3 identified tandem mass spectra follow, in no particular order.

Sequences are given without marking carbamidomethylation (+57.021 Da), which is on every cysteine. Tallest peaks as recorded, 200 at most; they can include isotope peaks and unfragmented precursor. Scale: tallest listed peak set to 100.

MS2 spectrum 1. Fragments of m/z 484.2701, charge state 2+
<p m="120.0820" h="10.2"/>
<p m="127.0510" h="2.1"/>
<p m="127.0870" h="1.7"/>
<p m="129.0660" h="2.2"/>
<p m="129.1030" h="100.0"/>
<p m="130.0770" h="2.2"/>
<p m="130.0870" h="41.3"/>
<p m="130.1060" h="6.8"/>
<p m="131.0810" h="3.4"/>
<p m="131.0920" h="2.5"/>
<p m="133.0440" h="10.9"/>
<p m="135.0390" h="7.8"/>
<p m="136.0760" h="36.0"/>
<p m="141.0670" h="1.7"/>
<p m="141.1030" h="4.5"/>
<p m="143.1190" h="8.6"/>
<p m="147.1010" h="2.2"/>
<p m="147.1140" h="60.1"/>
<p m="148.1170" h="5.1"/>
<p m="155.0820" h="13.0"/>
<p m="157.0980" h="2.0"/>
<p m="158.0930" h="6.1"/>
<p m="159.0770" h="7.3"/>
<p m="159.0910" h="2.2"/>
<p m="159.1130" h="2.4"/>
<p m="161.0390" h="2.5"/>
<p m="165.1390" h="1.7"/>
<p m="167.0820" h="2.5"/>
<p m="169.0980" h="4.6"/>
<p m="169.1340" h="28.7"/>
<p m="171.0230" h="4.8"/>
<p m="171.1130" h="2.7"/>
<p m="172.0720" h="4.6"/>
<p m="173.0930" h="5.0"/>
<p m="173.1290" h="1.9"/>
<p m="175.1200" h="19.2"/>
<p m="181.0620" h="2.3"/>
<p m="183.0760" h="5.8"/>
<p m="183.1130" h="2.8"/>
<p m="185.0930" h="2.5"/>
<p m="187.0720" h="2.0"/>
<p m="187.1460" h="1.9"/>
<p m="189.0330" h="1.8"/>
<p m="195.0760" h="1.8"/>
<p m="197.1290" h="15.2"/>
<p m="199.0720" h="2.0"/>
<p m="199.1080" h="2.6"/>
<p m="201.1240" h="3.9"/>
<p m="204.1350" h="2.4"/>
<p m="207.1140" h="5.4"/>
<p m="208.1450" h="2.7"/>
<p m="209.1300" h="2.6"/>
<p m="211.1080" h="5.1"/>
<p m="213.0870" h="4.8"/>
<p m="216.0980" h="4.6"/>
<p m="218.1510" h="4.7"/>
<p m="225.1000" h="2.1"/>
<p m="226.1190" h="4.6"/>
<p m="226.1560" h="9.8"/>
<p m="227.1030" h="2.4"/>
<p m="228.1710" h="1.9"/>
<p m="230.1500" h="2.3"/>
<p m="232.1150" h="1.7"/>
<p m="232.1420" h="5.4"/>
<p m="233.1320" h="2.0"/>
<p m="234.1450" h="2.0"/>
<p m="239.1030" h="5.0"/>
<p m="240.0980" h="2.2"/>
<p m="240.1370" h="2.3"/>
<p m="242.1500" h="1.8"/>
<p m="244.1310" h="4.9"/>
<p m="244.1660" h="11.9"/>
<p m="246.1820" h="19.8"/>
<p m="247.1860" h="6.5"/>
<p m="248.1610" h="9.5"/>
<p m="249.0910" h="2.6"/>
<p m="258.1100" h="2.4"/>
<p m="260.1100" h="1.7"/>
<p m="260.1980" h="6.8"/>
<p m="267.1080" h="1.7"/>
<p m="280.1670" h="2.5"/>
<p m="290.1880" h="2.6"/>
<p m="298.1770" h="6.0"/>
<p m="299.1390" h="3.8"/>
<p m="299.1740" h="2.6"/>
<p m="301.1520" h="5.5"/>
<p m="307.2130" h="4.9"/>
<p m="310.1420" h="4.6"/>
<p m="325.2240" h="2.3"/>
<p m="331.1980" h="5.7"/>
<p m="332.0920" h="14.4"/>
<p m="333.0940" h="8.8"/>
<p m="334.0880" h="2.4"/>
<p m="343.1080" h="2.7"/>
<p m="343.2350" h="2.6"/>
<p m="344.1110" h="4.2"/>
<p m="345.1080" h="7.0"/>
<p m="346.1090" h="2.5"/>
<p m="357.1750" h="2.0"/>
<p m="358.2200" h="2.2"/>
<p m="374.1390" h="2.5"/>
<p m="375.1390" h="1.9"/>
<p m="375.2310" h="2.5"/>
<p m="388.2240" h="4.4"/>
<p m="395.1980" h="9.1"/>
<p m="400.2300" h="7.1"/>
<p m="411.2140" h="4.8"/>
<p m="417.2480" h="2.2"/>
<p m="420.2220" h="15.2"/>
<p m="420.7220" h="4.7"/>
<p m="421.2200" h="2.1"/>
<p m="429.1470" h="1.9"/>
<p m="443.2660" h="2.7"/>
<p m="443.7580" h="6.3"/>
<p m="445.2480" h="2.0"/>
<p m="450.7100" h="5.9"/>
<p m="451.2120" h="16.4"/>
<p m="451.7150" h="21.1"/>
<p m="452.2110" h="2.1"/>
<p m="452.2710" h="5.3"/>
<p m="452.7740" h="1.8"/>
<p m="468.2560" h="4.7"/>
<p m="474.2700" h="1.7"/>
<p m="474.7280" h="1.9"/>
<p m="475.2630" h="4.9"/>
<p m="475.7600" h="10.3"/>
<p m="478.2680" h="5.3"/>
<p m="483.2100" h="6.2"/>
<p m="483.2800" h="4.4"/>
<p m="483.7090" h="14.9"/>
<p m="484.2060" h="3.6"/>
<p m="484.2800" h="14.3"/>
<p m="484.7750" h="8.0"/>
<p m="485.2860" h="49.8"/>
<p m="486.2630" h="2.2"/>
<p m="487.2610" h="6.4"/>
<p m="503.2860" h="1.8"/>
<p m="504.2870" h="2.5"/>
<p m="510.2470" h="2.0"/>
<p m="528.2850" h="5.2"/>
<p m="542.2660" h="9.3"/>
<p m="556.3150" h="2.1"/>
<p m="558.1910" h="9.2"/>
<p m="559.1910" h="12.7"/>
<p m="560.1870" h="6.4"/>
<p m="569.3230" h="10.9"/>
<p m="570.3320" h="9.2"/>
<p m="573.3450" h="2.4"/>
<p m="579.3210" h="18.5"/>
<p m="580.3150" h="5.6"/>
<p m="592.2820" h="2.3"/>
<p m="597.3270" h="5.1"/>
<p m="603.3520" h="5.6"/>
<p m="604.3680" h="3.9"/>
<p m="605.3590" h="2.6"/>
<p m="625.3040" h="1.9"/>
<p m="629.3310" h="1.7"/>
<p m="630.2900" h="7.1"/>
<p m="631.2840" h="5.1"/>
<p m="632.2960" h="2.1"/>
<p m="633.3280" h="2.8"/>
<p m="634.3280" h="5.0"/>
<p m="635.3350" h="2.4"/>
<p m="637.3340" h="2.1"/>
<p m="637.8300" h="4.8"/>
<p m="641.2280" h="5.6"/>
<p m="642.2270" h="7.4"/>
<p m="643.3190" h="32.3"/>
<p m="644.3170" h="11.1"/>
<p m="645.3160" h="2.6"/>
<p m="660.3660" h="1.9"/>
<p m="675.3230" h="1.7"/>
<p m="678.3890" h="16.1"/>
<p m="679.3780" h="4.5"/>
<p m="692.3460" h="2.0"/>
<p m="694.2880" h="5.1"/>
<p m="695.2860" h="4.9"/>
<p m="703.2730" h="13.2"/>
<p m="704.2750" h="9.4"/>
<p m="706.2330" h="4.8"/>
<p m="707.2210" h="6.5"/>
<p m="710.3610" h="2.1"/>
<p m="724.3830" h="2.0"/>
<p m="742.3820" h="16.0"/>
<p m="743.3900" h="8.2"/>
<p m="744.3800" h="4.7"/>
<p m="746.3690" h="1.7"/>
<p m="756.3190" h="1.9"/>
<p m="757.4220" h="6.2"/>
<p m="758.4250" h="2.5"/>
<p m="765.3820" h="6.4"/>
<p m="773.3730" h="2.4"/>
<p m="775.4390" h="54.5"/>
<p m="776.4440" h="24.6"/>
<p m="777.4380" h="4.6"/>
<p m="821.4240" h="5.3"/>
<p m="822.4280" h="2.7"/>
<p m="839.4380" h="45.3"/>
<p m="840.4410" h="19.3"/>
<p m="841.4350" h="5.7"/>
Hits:
- KPVTFM(ox)TK (99%)
Fragment assignments: 120.0820 is immonium F; 129.1030 is y1-H2O; 130.0870 is y1-NH3; 130.1060 is y1-H2O iso1; 131.0920 is y1-NH3 iso1; 147.1140 is y1; 148.1170 is y1 iso1; 208.1450 is b2-H2O; 209.1300 is b2-NH3; 226.1560 is b2; 230.1500 is y2-H2O; 248.1610 is y2; 280.1670 is PVT-H2O internal; 298.1770 is PVT internal; 307.2130 is b3-H2O; 325.2240 is b3; 331.1980 is y3-CH4SO; 388.2240 is y7-CH4SO 2+; 395.1980 is y3; 411.2140 is b7 2+; 420.2220 is y7 2+; 420.7220 is y7 2+ iso1; 421.2200 is y7 2+ iso2; 445.2480 is PVTF internal; 452.2710 is prec-CH4SO 2+; 452.7740 is prec-CH4SO 2+ iso1; 475.2630 is prec-H2O 2+; 475.7600 is prec-NH3 2+; 478.2680 is y4-CH4SO; 542.2660 is y4; 556.3150 is b5-NH3; 573.3450 is b5; 592.2820 is PVTFM(ox) internal; 625.3040 is y5-H2O; 643.3190 is y5; 644.3170 is y5 iso1; 645.3160 is y5 iso2; 678.3890 is y6-CH4SO; 724.3830 is y6-H2O; 742.3820 is y6; 743.3900 is y6 iso1; 757.4220 is b7-CH4SO; 758.4250 is b7-CH4SO iso1; 775.4390 is y7-CH4SO; 776.4440 is y7-CH4SO iso1; 821.4240 is b7; 822.4280 is b7 iso1; 839.4380 is y7; 840.4410 is y7 iso1

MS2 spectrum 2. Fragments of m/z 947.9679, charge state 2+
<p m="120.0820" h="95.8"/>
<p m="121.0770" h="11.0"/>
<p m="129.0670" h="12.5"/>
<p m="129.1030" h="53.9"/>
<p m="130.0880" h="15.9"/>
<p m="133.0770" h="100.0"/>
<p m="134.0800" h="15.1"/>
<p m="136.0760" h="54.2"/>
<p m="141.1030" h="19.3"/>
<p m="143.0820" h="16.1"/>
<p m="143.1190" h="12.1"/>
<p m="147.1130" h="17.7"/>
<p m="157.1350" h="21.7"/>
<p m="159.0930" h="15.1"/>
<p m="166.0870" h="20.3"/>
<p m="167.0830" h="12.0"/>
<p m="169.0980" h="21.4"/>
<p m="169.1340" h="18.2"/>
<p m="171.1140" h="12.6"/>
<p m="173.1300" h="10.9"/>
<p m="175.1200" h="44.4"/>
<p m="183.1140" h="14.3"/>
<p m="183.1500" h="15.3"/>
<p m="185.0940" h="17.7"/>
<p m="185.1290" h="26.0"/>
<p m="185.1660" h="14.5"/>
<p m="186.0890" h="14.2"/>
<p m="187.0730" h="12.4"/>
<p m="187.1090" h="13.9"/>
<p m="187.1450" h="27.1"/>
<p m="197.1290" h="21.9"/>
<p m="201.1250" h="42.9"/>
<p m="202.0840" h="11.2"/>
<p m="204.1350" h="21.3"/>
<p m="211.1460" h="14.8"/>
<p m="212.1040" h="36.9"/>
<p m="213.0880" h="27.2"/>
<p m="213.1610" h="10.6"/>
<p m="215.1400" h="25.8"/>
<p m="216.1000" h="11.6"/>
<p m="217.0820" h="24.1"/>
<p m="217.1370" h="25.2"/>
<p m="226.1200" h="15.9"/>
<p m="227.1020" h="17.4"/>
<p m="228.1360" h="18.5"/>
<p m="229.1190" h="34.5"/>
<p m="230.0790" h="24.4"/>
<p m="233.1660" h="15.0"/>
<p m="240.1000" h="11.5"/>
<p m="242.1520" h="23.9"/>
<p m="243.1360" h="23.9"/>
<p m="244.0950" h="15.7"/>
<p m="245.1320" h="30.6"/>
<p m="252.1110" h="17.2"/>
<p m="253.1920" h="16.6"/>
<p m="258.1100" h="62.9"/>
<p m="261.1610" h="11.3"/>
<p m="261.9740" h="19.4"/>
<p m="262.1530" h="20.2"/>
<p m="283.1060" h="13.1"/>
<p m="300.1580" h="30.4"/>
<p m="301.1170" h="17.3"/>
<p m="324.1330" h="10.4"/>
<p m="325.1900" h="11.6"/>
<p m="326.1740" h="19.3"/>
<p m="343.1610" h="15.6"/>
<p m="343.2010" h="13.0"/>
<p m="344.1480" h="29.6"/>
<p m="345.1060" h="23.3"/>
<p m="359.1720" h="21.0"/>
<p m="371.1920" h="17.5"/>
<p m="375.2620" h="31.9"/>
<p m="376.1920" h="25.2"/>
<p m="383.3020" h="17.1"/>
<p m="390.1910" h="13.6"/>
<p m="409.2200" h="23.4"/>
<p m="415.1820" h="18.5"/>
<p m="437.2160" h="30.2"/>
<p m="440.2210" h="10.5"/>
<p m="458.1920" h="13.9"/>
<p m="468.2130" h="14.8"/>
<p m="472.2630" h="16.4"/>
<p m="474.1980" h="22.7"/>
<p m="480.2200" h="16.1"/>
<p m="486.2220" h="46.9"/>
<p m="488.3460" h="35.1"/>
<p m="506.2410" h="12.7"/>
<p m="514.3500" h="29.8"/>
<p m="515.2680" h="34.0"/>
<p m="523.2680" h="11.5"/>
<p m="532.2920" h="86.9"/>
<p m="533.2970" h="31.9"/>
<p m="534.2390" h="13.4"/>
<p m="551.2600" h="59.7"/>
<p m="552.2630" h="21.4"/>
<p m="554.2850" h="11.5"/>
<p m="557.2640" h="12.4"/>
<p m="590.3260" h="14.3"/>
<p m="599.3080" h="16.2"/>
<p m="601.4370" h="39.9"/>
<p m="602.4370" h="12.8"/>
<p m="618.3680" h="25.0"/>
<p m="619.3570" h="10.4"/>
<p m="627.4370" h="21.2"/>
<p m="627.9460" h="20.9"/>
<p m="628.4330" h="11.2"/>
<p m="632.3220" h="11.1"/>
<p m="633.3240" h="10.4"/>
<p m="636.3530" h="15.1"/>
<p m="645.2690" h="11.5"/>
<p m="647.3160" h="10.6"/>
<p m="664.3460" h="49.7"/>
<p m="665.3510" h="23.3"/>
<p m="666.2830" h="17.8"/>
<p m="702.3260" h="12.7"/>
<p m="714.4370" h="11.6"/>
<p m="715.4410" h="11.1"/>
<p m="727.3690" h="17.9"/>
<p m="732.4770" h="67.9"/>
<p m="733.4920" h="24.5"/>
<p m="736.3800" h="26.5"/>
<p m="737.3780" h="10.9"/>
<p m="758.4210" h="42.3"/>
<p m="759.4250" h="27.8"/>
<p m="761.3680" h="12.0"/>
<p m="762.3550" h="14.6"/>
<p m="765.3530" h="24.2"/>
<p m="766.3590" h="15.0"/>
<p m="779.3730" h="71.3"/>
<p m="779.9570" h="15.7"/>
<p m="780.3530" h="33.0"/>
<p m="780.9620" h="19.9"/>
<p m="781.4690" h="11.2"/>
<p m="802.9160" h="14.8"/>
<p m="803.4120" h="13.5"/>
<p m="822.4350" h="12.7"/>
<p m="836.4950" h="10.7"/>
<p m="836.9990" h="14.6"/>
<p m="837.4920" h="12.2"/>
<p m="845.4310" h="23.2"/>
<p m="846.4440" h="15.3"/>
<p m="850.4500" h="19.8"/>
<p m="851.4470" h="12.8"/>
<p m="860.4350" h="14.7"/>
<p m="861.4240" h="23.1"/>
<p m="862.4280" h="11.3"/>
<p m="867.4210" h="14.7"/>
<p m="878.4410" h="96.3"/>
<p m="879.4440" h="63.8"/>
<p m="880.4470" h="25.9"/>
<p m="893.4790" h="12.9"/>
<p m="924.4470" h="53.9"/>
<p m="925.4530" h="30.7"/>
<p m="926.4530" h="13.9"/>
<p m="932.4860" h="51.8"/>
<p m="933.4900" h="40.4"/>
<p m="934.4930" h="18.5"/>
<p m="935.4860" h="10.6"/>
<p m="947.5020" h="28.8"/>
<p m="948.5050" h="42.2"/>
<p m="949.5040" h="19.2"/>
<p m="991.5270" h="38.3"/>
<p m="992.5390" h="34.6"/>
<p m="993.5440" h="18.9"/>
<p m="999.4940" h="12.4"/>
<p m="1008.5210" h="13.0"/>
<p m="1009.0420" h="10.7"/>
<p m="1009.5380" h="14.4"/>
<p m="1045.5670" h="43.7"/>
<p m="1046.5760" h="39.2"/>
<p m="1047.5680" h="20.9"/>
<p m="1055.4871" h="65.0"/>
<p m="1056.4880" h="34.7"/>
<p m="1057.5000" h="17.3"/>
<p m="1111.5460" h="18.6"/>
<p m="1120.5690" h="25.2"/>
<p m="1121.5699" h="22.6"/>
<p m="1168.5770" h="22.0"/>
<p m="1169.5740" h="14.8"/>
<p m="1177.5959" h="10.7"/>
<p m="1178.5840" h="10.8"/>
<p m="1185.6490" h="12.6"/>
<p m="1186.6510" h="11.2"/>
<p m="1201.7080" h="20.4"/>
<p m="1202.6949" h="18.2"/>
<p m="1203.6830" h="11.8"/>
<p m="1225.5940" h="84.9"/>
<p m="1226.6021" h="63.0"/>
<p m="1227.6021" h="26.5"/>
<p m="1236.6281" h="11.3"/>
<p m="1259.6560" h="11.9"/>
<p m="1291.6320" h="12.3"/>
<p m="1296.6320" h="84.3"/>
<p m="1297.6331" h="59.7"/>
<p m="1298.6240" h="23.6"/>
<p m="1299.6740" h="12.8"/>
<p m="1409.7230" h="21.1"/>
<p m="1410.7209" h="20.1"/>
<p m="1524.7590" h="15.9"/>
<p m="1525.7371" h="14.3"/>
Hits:
- AADLDIAGIMGMGFPPYR (99%)
Fragment assignments: 120.0820 is immonium F; 136.0760 is immonium Y; 143.0820 is b2; 175.1200 is y1; 240.1000 is b3-H2O; 242.1520 is IAG internal; 258.1100 is b3; 300.1580 is ADL internal; 343.2010 is a4; 344.1480 is DLD internal; 371.1920 is b4; 415.1820 is ADLD internal; 468.2130 is b5-H2O; 486.2220 is b5; 515.2680 is y4-NH3; 532.2920 is y4; 533.2970 is y4 iso1; 599.3080 is b6; 727.3690 is b8; 736.3800 is y6; 737.3780 is y6 iso1; 822.4350 is b9-H2O; 867.4210 is y7; 924.4470 is y8; 925.4530 is y8 iso1; 926.4530 is y8 iso2; 1055.4871 is y9; 1056.4880 is y9 iso1; 1057.5000 is y9 iso2; 1168.5770 is y10; 1169.5740 is y10 iso1; 1225.5940 is y11; 1226.6021 is y11 iso1; 1227.6021 is y11 iso2; 1296.6320 is y12; 1297.6331 is y12 iso1; 1409.7230 is y13; 1410.7209 is y13 iso1

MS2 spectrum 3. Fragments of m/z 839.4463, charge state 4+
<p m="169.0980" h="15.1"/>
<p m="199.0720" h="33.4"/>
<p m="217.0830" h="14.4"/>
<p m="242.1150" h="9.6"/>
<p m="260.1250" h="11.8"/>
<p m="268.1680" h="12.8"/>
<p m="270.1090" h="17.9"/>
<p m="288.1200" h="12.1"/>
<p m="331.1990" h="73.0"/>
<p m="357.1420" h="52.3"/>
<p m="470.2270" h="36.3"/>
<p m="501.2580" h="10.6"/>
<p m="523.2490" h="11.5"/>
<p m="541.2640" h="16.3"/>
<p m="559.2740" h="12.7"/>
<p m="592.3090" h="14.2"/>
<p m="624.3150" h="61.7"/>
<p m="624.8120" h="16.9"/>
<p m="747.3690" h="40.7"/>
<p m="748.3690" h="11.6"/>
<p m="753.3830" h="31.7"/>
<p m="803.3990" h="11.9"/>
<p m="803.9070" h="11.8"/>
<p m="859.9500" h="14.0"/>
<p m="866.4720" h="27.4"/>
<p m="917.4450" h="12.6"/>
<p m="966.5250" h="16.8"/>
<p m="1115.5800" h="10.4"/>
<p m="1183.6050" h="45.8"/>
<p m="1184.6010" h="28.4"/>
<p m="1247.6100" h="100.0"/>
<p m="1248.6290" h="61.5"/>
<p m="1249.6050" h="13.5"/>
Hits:
- DTASIAPAVEGIDALVILTSAVPQM(ox)KPGFDPSK (90%)
Fragment assignments: 169.0980 is AP internal; 199.0720 is b2-H2O; 217.0830 is b2; 260.1250 is a3; 268.1680 is PAV internal; 270.1090 is b3-H2O; 288.1200 is b3; 331.1990 is y3; 357.1420 is b4-H2O; 470.2270 is b5-H2O; 541.2640 is b6-H2O; 559.2740 is b6; 592.3090 is y11-CH4SO 2+; 624.3150 is y11 2+; 624.8120 is y11 2+ iso1; 747.3690 is y7; 748.3690 is y7 iso1; 803.3990 is y15 2+; 803.9070 is y15 2+ iso1; 859.9500 is y16 2+; 1247.6100 is y11

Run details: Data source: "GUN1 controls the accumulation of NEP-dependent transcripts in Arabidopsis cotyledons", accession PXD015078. The biological source of the sample is Arabidopsis thaliana. Soluble protein extracts from 6-day-old seedlings grown on plates with or without the plastid translation inhibitor lincomycin were analysed by DDA proteomics to find chloroplast transit peptide fragments. Wild type and gun1 mutants were compared; the runs here are wild type (Col-0) only. Protease: trypsin. The peptides were measured on Q Exactive.